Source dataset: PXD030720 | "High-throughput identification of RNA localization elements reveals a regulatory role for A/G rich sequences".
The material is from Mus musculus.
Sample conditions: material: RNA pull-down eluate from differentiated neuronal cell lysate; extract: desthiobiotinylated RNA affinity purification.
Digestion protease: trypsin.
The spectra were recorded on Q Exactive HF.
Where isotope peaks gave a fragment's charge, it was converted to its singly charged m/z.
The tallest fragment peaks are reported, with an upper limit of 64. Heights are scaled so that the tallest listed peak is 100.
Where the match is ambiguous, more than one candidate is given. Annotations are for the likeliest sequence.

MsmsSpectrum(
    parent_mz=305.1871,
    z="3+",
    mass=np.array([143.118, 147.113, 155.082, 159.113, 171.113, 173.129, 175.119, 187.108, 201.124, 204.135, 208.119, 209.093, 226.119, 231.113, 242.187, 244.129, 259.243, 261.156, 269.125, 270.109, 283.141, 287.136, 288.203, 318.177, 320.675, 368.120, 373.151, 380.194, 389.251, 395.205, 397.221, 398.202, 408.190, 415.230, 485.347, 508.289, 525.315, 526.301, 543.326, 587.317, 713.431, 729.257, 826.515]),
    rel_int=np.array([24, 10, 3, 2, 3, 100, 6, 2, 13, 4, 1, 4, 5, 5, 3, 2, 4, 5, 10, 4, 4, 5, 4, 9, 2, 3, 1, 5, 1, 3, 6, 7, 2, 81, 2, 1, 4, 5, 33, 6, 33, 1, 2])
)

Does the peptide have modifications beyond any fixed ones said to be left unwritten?
None to report.

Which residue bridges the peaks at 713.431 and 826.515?
The interval measures 113.084 and matches leucine or isoleucine (L/I), residue mass 113.084.

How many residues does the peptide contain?
The peptide is 9 residues long.

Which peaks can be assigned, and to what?
147.113 [y1 +K] | 261.156 [y2 +N] | 318.177 [y3 +G] | 415.230 [y4 +P] | 208.119 [y4(2+)] | 543.326 [y5 +K] | 713.431 [y7 +GL] | 826.515 [y8 +L] | 201.124 [b2 +SL] | 244.129 [y2-NH3] | 397.221 [y4-H2O] | 398.202 [y4-NH3] | 526.301 [y5-NH3] | 173.129 [a2] | 143.118 [LG-CO internal] | 155.082 [PG internal] | 171.113 [LG internal] | 242.187 [LK internal] | 269.125 [PGN internal]

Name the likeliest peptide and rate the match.
SLGLKPGNK
Confidence: 0.99

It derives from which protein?
Eukaryotic translation elongation factor 1 epsilon-1 (Eef1e1, Q9D1M4), residues 13 to 21.

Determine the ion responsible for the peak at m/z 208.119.
It is y4(2+) at m/z 208.119: the last 4 residues (PGNK), charge 2+.

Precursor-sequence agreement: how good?
theoretical_mz=305.1870; error=+0.2 ppm.

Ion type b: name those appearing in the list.
b2.